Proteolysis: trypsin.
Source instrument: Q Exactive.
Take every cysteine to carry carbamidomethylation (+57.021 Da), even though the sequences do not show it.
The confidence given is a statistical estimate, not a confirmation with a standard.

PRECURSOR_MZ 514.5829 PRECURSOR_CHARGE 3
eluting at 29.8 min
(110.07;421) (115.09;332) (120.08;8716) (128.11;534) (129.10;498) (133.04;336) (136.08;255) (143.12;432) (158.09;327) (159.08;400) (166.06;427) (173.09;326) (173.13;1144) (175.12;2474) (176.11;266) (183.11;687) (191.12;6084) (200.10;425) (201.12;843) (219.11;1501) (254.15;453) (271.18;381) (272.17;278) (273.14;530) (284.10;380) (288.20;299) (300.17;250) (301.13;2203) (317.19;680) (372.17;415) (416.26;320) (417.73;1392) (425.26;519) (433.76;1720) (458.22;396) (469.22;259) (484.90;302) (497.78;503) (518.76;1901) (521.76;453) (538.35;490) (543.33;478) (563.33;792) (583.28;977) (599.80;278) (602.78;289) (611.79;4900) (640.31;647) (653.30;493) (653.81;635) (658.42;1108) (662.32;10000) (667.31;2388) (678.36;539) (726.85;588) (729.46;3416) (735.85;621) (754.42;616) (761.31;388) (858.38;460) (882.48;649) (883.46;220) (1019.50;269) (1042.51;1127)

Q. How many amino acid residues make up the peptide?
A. 14 residues in total.

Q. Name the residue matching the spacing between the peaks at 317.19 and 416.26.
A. It works out to 99.07, which fits valine (V) (residue mass 99.07).

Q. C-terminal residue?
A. That is arginine (R).

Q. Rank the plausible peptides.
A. AFTGESDRDFVAAR
Match confidence: 0.99

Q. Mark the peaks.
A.
120.08 imm. F
158.09 y1-NH3
159.08 TG internal
175.12 y1
191.12 a2
219.11 b2
300.17 y3-NH3
317.19 y3
416.26 y4
417.73 y7^2
518.76 y9^2
563.33 y5
583.28 y10^2
602.78 y11-H2O^2
611.79 y11^2
662.32 y12^2
678.36 y6
726.85 y13-H2O^2
735.85 y13^2
1019.50 y9-NH3
Probable co-eluting peptide: VTAAGVCQTDIHIR (3+, m/z 514.27): b2 201.12, y2 288.20, y3 425.26, y4 538.35, y6 754.42, y7 882.48, y8 1042.51